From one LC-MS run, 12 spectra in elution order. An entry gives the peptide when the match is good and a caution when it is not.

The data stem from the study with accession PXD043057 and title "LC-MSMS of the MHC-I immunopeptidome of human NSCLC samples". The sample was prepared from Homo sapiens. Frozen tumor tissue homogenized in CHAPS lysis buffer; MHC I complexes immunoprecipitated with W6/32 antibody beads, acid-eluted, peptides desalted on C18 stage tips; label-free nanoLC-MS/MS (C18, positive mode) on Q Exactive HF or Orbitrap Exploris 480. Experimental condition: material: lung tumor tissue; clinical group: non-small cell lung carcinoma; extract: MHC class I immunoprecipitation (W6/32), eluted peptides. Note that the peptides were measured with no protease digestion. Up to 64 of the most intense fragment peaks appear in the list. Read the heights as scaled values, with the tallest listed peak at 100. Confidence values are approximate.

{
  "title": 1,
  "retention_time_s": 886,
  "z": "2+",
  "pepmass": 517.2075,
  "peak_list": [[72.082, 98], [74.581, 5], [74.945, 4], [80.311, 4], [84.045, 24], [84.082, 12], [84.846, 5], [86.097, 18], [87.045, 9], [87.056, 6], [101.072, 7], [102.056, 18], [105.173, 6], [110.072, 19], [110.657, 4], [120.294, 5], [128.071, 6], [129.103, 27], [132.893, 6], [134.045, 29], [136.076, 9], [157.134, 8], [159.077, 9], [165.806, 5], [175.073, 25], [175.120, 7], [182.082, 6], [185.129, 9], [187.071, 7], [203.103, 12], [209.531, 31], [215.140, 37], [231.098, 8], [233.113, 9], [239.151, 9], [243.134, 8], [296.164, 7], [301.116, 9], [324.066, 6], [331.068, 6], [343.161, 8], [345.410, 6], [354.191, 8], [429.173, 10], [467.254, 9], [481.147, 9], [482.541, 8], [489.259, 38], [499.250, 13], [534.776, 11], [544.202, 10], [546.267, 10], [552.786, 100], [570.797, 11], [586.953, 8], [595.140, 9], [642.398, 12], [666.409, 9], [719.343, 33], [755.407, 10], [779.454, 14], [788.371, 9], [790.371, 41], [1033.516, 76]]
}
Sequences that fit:
1. DANQDEQVD | 90%
Intensity explained: 24%
Observed mass: 1032.400 Da
Order taken from the database: D1-A2, E6-Q7
Labelled peaks: {"72.082": "imm(V)", "84.045": "imm(E-H2O)", "87.056": "imm(N)", "101.072": "imm(Q)", "102.056": "imm(E)", "134.045": "y1", "159.077": "a2", "187.071": "b2", "233.113": "y2", "301.116": "b3", "343.161": "y3-H2O", "429.173": "b4", "544.202": "b5"}

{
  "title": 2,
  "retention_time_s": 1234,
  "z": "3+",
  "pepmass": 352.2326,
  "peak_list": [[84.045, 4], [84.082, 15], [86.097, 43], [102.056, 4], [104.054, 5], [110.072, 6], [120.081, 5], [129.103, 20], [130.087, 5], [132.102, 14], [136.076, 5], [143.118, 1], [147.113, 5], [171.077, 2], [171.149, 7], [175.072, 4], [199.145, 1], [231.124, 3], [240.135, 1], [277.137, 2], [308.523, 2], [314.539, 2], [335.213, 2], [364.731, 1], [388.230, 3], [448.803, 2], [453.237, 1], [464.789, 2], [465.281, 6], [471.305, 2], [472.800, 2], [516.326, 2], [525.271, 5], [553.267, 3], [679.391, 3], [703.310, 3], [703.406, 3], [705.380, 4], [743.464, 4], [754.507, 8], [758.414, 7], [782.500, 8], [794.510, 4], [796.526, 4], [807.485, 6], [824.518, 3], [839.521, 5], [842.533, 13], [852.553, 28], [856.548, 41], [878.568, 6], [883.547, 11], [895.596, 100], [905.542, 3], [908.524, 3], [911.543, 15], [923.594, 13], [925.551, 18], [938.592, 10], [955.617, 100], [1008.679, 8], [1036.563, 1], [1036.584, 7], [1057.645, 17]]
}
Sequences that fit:
1. VVKRRVNAL | 90%
Intensity explained: 59%
Observed mass: 1053.676 Da
Order taken from the database: R4-N7
Labelled peaks: {"84.082": "imm(K-NH3)", "86.097": "imm(L/I)", "132.102": "y1", "171.149": "a2", "199.145": "b2", "364.731": "y6 2+", "839.521": "y7-NH3", "852.553": "b7", "856.548": "y7", "895.596": "a8", "923.594": "b8", "938.592": "y8-NH3", "955.617": "y8"}

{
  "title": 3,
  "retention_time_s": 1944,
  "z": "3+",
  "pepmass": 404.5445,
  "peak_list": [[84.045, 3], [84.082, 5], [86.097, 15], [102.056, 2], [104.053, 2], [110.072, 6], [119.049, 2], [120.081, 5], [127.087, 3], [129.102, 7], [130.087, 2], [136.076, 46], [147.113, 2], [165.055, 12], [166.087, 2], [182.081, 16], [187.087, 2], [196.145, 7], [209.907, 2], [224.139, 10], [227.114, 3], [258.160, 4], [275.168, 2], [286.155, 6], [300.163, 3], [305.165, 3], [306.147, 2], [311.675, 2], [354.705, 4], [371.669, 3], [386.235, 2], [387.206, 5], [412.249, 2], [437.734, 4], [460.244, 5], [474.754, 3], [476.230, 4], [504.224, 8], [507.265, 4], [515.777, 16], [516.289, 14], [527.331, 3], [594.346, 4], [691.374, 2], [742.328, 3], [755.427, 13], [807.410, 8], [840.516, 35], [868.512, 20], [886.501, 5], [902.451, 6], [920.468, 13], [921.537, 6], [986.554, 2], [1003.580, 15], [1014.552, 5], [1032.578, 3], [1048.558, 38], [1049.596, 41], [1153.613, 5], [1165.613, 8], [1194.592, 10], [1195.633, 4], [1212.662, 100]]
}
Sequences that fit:
1. SRMEIREKY | 85%
Intensity explained: 24%
Observed mass: 1210.612 Da
Order taken from the database: S1-E4, I5-R6
Labelled peaks: {"84.045": "imm(E-H2O)", "84.082": "imm(K-NH3)", "86.097": "imm(L/I)", "102.056": "imm(E)", "104.053": "imm(M)", "136.076": "imm(Y)", "182.081": "y1", "227.114": "b2-NH3", "354.705": "y5 2+", "387.206": "b6 2+", "476.230": "y7-NH3 2+", "504.224": "b4", "507.265": "b8-NH3 2+", "515.777": "b8 2+", "527.331": "internal-IREK", "691.374": "y5-NH3", "902.451": "b7"}

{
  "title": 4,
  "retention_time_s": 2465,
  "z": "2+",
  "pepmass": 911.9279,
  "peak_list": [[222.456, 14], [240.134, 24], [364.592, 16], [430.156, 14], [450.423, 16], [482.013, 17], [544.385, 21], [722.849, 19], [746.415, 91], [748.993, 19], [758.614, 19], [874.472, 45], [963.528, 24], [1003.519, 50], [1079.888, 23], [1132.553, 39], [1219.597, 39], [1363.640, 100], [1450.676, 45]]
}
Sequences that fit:
1. ASVDSGSSEEQGGSSRALV | 90%
Intensity explained: 68%
Observed mass: 1821.841 Da
Order taken from the database: A1-D4, G6-S7, G12-V19
Labelled peaks: {"240.134": "b3-H2O", "746.415": "y8", "874.472": "y9", "1003.519": "y10", "1132.553": "y11", "1219.597": "y12", "1363.640": "y14", "1450.676": "y15"}

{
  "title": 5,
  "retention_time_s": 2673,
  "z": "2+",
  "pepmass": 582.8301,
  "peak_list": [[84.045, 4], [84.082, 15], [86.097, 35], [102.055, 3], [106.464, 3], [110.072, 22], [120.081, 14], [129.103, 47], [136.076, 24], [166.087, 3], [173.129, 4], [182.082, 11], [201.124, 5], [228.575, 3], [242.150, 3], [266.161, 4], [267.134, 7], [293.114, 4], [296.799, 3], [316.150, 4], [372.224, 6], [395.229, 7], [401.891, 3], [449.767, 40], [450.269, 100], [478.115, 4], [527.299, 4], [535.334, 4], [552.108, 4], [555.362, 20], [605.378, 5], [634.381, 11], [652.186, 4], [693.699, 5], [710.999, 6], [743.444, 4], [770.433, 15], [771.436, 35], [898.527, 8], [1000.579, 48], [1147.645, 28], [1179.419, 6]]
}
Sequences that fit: unknown
Observed mass: 1163.646 Da

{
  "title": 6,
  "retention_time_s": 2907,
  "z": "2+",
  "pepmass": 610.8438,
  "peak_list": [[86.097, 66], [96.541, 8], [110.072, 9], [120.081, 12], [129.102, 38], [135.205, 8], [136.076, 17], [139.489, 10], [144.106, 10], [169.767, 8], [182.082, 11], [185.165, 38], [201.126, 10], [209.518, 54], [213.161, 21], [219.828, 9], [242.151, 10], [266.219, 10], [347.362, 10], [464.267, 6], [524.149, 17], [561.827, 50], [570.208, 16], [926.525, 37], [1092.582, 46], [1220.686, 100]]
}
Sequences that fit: unassigned
Observed mass: 1219.673 Da

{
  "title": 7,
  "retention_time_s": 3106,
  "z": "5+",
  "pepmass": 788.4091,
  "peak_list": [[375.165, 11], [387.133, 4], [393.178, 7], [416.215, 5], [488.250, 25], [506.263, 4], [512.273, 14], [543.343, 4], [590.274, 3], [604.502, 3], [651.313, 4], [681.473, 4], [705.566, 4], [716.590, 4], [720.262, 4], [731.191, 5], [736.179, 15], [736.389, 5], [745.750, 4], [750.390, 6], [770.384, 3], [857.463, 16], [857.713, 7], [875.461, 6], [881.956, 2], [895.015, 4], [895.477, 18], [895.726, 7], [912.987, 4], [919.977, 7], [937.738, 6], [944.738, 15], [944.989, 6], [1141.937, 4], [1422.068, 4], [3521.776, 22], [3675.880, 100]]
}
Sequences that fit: no reliable match
Observed mass: 3937.009 Da

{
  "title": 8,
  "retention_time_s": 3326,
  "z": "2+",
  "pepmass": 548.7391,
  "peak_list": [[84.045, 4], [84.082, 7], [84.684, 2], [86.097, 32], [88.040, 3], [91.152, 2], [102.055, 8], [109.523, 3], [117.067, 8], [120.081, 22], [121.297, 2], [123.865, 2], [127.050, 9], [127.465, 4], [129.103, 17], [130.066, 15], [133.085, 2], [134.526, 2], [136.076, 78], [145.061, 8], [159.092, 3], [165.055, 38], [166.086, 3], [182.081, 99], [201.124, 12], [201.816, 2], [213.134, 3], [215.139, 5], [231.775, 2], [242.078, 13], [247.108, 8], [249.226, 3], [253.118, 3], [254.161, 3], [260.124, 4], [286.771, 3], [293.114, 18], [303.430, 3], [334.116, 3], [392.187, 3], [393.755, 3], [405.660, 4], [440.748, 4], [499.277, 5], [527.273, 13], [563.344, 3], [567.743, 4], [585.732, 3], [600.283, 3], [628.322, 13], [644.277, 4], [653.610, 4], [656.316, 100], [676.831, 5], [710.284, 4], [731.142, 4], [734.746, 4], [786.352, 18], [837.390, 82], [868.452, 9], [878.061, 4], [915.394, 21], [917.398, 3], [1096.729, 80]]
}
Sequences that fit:
1. GSDPRSWEY | 95%
Intensity explained: 57%
Observed mass: 1095.464 Da
Order taken from the database: G1-S2, P4-W7
Labelled peaks: {"84.045": "imm(E-H2O)", "88.040": "imm(D)", "102.055": "imm(E)", "117.067": "a2", "127.050": "b2-H2O", "136.076": "imm(Y)", "145.061": "b2", "159.092": "imm(W)", "182.081": "y1", "242.078": "b3-H2O", "254.161": "internal-PR", "293.114": "y2-H2O", "527.273": "internal-PRSW", "656.316": "internal-PRSWE", "786.352": "b7", "837.390": "y6", "915.394": "b8"}

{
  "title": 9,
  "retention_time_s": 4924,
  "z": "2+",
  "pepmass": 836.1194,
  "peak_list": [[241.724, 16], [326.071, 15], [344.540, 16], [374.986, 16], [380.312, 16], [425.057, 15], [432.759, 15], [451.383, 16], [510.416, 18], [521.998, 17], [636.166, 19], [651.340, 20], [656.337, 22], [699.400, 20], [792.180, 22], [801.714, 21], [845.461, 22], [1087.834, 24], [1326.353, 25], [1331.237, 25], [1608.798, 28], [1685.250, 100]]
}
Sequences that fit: unknown
Observed mass: 1670.224 Da

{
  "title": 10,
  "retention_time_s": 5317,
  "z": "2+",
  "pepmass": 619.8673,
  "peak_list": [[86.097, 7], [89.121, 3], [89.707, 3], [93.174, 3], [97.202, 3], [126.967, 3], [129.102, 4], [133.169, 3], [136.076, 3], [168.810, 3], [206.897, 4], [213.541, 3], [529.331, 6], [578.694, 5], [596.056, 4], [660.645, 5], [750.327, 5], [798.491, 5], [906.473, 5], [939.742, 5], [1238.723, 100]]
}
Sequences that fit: no reliable match
Observed mass: 1237.720 Da

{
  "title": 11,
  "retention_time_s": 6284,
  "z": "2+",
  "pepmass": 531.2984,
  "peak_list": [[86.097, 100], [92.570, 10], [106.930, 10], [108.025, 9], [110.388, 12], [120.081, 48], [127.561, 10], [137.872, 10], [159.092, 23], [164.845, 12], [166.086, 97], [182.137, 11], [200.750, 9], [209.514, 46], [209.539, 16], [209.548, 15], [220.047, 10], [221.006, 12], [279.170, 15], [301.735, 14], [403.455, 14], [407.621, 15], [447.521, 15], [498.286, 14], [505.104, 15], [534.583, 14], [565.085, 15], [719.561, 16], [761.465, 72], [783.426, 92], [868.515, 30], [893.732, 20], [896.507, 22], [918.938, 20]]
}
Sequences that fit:
1. NWGRVVALF | 65%
Observed mass: 1060.582 Da
Labelled peaks: {"86.097": "imm(L/I)", "120.081": "imm(F)", "159.092": "imm(W)", "166.086": "y1", "279.170": "y2", "761.465": "y7", "783.426": "b7", "868.515": "a8", "896.507": "b8"}

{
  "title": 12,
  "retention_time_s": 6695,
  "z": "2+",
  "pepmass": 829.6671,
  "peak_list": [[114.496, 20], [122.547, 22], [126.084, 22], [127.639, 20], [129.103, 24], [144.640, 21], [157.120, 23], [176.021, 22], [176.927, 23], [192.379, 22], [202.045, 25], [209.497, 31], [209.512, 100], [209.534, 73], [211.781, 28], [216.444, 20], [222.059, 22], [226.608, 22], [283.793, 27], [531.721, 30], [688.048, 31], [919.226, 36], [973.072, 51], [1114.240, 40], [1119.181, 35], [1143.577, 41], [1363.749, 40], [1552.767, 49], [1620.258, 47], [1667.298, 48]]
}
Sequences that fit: unknown
Observed mass: 1657.320 Da